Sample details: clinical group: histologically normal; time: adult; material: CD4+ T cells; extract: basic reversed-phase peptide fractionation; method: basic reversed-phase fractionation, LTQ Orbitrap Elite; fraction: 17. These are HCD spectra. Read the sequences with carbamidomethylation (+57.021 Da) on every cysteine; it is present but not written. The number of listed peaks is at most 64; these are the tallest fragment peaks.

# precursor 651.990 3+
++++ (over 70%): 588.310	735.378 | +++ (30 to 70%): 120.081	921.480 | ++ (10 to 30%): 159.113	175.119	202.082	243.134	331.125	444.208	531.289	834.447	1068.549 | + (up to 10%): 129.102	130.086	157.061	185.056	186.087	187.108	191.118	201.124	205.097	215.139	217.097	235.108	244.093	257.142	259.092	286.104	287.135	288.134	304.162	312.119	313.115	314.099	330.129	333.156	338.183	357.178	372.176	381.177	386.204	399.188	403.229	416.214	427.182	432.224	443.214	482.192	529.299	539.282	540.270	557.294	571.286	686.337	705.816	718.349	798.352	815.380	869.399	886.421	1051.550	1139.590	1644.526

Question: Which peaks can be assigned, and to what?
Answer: 175.119 is y1 +R, 304.162 is y2 +E, 403.229 is y3 +V, 531.289 is y4 +Q, 588.310 is y5 +G, 735.378 is y6 +F, 834.447 is y7 +V, 921.480 is y8 +S, 1068.549 is y9 +F, 1139.590 is y10 +A, 202.082 is b2 +SN, 331.125 is b3 +E, 444.208 is b4 +L, 557.294 is b5 +L, 686.337 is b6 +E, 815.380 is b7 +E, 886.421 is b8 +A, 287.135 is y2-17, 386.204 is y3-17, 257.142 is y4-18^2, 571.286 is y5-17, 718.349 is y6-17, 185.056 is b2-17, 313.115 is b3-18, 314.099 is b3-17, 427.182 is b4-17, 539.282 is b5-18, 540.270 is b5-17, 798.352 is b7-17, 416.214 is a4, 529.299 is a5, 159.113 is int. SV-28, 186.087 is int. GQ, 187.108 is int. SV, 205.097 is int. FG, 215.139 is int. EL-28, 217.097 is int. FS-18, 235.108 is int. FS, 243.134 is int. EL, 244.093 is int. NE, 259.092 is int. EE, 312.119 is int. EEA-18, 330.129 is int. EEA, 333.156 is int. FGQ, 357.178 is int. NEL, 372.176 is int. LEE, 432.224 is int. VFGQ, 443.214 is int. LEEA, 120.081 is F immonium

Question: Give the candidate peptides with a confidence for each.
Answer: SNELLEEAFSVFGQVER
Estimated probability: 99%

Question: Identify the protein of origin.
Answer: Non-POU domain-containing octamer-binding protein (NONO, Q15233), residues 160 to 176.

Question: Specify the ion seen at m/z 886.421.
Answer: That peak, m/z 886.421, is b8: the first 8 residues (SNELLEEA), charge 1+.

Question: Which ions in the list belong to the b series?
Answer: b2, b3, b4, b5, b6, b7 and b8.

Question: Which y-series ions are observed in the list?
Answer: y1, y2, y3, y4, y5, y6, y7, y8, y9 and y10.